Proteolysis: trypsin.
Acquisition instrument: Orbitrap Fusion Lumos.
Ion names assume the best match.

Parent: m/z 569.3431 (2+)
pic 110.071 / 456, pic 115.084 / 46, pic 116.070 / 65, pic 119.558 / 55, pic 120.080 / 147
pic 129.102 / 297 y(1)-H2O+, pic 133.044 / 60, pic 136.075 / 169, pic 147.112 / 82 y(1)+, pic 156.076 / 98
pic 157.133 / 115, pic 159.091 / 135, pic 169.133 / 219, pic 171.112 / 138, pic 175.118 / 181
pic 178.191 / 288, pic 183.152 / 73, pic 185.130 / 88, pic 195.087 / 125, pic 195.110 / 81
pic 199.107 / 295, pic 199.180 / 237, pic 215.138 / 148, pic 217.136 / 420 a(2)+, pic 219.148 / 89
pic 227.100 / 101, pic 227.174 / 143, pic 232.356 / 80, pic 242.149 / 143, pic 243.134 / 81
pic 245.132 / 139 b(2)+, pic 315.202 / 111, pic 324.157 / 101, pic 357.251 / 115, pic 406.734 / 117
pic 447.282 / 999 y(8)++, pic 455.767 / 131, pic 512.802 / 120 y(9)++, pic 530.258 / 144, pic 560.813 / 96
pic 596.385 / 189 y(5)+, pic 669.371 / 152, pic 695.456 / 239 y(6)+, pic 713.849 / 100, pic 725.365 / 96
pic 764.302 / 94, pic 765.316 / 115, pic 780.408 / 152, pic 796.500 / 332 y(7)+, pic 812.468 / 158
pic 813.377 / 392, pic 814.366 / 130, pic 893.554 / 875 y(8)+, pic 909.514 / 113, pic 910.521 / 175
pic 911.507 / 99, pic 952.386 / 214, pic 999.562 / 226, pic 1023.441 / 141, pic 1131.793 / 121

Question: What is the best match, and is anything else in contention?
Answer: IMPTVVRPPK
Confidence in the match: near certain, 99%

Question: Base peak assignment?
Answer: m/z 447.282 represents y(8)++, namely the last 8 residues (PTVVRPPK), charge 2+.

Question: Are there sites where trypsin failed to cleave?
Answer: No missed cleavages.

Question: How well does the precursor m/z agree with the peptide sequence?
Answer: Error -2.1 ppm vs. calculated m/z 569.3443.